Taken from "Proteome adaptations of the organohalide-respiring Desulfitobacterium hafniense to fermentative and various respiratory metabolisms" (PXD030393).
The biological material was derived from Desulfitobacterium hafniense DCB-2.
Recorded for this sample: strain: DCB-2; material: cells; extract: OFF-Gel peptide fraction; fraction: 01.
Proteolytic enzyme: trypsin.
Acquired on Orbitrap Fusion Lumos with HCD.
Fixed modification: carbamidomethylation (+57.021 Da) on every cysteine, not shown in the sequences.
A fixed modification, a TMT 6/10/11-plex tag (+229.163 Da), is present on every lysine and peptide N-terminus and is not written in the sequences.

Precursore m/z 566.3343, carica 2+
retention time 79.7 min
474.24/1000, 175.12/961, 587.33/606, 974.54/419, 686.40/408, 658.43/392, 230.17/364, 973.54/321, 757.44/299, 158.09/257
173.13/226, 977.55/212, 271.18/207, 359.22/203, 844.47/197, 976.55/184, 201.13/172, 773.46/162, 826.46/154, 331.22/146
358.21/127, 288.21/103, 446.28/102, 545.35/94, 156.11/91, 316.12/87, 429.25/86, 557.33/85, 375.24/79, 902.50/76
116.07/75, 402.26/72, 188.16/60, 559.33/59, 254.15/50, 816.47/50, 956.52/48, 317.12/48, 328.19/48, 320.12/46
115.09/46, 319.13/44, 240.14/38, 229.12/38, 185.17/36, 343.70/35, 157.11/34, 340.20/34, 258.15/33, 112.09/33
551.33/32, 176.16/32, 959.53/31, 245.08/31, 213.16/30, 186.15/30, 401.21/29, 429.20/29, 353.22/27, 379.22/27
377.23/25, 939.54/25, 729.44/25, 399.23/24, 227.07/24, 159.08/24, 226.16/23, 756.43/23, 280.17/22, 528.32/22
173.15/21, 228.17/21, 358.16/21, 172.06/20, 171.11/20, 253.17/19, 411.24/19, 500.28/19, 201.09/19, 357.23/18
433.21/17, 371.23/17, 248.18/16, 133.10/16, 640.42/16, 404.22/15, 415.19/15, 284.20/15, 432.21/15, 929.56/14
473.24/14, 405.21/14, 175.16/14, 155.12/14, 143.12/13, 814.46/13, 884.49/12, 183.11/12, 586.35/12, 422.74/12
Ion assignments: 175.12 -> y1, 288.21 -> y2, 375.24 -> y3, 446.28 -> y4, 545.35 -> y5, 658.43 -> y6, 773.46 -> y7, 359.22 -> b1, 474.24 -> b2, 587.33 -> b3, 686.40 -> b4, 757.44 -> b5, 844.47 -> b6, 157.11 -> y1-H2O, 158.09 -> y1-NH3, 271.18 -> y2-NH3, 357.23 -> y3-H2O, 358.21 -> y3-NH3, 429.25 -> y4-NH3, 528.32 -> y5-NH3, 640.42 -> y6-H2O, 756.43 -> y7-NH3, 826.46 -> b6-H2O, 939.54 -> b7-H2O, 331.22 -> a1, 559.33 -> a3, 729.44 -> a5, 816.47 -> a6, 557.33 -> precursor-H2O^2+, 143.12 -> int. VA-CO, 159.08 -> int. AS, 171.11 -> int. VA, 173.13 -> int. SL-CO, 183.11 -> int. SL-H2O, 185.17 -> int. IV-CO, 201.13 -> int. SL, 213.16 -> int. IV, 229.12 -> int. DI, 240.14 -> int. VAS-H2O, 258.15 -> int. VAS, 284.20 -> int. IVA, 328.19 -> int. DIV, 371.23 -> int. IVAS, 399.23 -> int. DIVA, 112.09 -> imm R-NH3, 230.17 -> tag ion
Top hit: EDIVASLR
How sure: confident
Calculated monoisotopic mass: 1130.6498 Da
Protein: DNA-directed RNA polymerase subunit beta (rpoB, B8G1V8)
Protein's organism: Desulfitobacterium hafniense
Observed mass: 1130.654 Da
Residues the ladder does not order: none